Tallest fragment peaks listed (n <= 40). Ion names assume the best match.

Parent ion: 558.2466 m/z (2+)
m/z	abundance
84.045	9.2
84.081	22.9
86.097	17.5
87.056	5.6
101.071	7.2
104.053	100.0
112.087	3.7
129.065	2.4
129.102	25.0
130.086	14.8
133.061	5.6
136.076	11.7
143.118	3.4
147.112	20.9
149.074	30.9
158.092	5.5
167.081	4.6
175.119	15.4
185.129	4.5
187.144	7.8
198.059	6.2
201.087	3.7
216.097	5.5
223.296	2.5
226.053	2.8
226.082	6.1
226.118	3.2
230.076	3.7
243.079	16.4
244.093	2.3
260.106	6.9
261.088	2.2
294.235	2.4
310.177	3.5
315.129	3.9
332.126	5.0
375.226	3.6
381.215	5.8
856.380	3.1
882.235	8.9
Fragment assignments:
y1 147.112
y2 310.177
y3 381.215
y7 856.380
b2 260.106
y1-18 129.102
y1-17 130.086
b2-17 243.079
EA internal 201.087
QS internal 216.097
ME internal 261.088
MEA internal 332.126
imm E-18 84.045
imm K-17 84.081
imm Q 101.071
imm M 104.053
imm Y 136.076
Peptide call: MQSQMEAYK
Estimated confidence: confident, 98%
Molecular formula: C46H74N12O16S2
Explained intensity: 63%
Bonds covered: 4 of 8
Protein match: Zinc-finger family protein (BG04_4473, A0A0B6AJB3)
Species: Priestia megaterium
Neutral mass: 1114.479 Da

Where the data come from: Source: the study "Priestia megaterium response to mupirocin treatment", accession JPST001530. Origin (species): Priestia megaterium NBRC 15308 = ATCC 14581. Sample conditions: strain: NBRC 15308 (ATCC 14581). The proteins were cleaved with trypsin. The instrument in this experiment was Q Exactive.